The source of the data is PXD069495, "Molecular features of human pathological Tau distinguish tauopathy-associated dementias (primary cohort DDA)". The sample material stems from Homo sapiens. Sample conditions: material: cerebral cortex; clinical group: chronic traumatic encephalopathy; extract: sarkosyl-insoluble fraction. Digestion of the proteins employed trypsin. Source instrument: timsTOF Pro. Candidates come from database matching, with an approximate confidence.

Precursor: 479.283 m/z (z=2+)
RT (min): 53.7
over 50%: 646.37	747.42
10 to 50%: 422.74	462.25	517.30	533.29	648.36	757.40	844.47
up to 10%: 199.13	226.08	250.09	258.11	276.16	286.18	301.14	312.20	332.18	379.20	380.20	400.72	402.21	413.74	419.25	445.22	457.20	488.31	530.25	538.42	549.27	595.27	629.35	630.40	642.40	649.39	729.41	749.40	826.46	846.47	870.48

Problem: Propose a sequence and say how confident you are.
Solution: LPTLAC[Propionamide]LR (99%)

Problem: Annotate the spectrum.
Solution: 286.18 = int TLA | 312.20 = b3 | 413.74 = y7-H2O²⁺ | 422.74 = y7²⁺ | 445.22 = y3-NH3 | 462.25 = y3 | 533.29 = y4 | 629.35 = y5-NH3 | 646.37 = y5 | 729.41 = y6-H2O | 747.42 = y6 | 826.46 = y7-H2O | 844.47 = y7

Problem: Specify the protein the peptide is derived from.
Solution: 1-phosphatidylinositol 4,5-bisphosphate phosphodiesterase beta-1 (PLCB1, Q9NQ66), residues 739 to 746.